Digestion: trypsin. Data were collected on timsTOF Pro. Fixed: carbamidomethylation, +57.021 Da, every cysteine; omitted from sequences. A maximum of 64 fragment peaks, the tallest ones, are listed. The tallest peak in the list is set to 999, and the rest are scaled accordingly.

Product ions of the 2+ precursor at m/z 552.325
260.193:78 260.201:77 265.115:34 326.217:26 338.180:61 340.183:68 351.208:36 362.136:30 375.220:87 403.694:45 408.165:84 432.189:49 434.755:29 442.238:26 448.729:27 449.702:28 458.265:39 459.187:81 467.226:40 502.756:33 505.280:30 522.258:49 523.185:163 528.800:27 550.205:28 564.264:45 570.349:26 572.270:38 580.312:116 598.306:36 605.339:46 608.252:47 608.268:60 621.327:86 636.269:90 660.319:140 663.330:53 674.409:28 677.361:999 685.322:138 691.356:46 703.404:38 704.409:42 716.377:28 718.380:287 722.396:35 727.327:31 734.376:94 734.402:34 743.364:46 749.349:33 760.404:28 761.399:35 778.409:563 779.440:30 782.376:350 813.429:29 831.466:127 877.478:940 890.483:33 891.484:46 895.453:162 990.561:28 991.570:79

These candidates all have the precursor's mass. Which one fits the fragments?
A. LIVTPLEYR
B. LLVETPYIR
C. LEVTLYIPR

Answer: A
Per candidate, the matched b and y ions number 7 for A, 3 for B and 1 for C.

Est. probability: 0.99
Assigned peaks: 338.180 (y2+), 467.226 (y3+), 580.312 (y4+), 677.361 (y5+), 760.404 (y6-H2O+), 778.409 (y6+), 877.478 (y7+), 990.561 (y8+)